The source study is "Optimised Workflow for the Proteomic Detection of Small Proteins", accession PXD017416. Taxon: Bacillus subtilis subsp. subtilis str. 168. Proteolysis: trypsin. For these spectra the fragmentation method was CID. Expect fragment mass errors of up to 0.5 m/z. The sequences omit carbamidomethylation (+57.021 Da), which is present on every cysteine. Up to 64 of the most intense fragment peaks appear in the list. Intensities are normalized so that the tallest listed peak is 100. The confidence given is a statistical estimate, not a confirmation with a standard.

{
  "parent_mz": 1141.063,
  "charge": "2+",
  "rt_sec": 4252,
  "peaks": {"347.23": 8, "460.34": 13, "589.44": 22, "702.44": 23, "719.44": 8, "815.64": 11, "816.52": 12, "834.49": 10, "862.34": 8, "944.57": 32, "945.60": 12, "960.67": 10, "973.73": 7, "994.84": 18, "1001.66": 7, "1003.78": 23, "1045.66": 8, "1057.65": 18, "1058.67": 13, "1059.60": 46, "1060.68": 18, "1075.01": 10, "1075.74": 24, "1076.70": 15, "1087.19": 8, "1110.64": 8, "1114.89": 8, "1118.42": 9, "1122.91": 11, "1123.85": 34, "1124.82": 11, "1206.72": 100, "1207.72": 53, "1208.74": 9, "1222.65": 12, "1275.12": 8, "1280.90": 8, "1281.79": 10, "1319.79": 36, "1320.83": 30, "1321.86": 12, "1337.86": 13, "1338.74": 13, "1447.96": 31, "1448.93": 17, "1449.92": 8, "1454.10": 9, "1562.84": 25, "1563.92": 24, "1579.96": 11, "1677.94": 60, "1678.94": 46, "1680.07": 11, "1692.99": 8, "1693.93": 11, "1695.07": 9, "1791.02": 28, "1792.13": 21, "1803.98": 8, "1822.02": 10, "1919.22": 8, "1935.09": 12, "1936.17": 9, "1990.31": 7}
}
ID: FQSQIDDQIFDELLELAEK
P(correct): 99%
Competing matches: none found
Formula: C102H157N23O36
Theoretical neutral mass: 2280.1162 Da
Matched intensity: 72%
Backbone bonds with an ion: 15 of 18
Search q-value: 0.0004
Order taken from the database: F1-Q2, A17-K19
Fragment matches:
347.23: y3
460.34: y4
589.44: y5
815.64: y7
944.57: y8
1059.60: y9
1206.72: y10
1319.79: y11
1447.96: y12
1562.84: y13
1677.94: y14
1791.02: y15
1919.22: y16
1003.78: y17^2
719.44: b6
834.49: b7
1222.65: b10
1579.96: b13
1692.99: b14
1822.02: b15
1935.09: b16
816.52: b7-H2O
1057.65: b9-H2O
1803.98: b15-H2O
702.44: y6 or b6-NH3
945.60: y8 iso1
1058.67: b9-H2O iso1
1060.68: y9 iso1
1207.72: y10 iso1
1320.83: y11 iso1
1448.93: y12 iso1
1563.92: y13 iso1
1678.94: y14 iso1
1792.13: y15 iso1
1936.17: b16 iso1